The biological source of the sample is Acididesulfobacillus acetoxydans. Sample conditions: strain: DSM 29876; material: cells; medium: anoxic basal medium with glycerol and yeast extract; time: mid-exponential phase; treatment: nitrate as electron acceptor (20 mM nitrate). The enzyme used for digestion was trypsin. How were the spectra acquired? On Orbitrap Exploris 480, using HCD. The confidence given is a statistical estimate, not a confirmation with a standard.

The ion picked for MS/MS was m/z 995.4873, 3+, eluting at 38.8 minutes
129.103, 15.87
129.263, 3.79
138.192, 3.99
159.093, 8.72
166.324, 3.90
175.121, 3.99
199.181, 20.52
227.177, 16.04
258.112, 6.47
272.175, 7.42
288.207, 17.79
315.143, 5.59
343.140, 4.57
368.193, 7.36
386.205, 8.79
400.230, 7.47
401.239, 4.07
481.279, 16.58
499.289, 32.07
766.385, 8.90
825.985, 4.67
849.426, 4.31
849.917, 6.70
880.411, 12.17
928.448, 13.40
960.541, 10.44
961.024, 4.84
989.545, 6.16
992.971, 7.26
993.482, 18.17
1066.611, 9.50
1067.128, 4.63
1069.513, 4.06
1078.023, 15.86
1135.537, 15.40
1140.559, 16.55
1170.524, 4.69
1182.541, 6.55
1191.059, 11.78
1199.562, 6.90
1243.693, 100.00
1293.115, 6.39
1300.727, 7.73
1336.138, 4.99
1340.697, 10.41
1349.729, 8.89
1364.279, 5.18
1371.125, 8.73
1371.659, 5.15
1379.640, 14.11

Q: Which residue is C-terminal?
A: Arginine (R).

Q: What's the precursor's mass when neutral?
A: With 1.00728 as the proton mass, (m/z − 1.00728) × 3 = 2983.440 Da.

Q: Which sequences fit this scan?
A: IISSWQDGLEGTGWNSLFLNNHDQPR
Match confidence: high, 99%

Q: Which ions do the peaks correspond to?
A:
175.121: y1
272.175: y2
400.230: y3
880.411: y7
993.482: y8
1140.559: y9
1340.697: y11
849.426: y14^2+
928.448: y16^2+
992.971: y17^2+
1078.023: y19^2+
1135.537: y20^2+
1199.562: y21^2+
1336.138: y23^2+
1379.640: y24^2+
227.177: b2
401.239: b4
1293.115: b23^2+
1069.513: y19-NH3^2+
1191.059: y21-NH3^2+
1371.125: y24-NH3^2+
199.181: a2
159.093: imm W

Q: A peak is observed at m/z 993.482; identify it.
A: The signal at m/z 993.482 is annotated y8: the last 8 residues (LNNHDQPR), charge 1+.

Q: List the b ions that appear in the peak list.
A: b2, b4 and b23.

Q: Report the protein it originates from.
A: Glycoside hydrolase superfamily (DEACI_1039, A0A8S0XAT9), residues 311 to 336.